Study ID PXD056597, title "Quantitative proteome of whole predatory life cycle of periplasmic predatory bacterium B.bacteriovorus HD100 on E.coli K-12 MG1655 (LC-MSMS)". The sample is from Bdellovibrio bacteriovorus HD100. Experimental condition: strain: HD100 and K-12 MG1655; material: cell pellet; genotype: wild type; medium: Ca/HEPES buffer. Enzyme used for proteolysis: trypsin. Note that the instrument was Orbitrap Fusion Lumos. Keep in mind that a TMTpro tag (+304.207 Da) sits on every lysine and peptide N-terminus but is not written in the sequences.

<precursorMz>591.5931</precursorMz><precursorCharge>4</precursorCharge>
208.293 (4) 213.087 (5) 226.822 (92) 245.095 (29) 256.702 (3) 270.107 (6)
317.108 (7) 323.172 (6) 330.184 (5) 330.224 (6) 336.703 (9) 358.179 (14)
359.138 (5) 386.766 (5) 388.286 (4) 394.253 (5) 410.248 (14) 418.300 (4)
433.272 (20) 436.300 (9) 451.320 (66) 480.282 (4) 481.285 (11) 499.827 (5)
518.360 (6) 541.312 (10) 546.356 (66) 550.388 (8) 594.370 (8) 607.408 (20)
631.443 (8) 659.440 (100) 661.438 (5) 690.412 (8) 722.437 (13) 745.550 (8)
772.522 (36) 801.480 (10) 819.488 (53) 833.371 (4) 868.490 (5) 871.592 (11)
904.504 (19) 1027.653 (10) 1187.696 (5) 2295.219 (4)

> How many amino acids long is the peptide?
Peptide length = 17 residues.

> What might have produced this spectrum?
GALLLVSDNPM(ox)IPDGVK 0.99

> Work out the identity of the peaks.
213.087: internal PD, 245.095: internal PM(ox), 270.107: internal PDG, 317.108: internal SDN, 358.179: internal PM(ox)I, 359.138: internal NPM(ox), 410.248: y5++, 433.272: b2, 451.320: y1, 518.360: a3, 546.356: b3, 550.388: y2, 607.408: y3, 631.443: a4, 659.440: b4, 722.437: y4, 772.522: b5, 801.480: y5-H2O, 819.488: y5, 871.592: b6, 1187.696: b9

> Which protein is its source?
AMP nucleosidase (amn, Q6MNL5), residues 201 to 217.

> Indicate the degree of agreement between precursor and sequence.
A theoretical m/z of 591.5930 puts the error at +0.2 ppm.

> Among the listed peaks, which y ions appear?
y1, y2, y3, y4 and y5.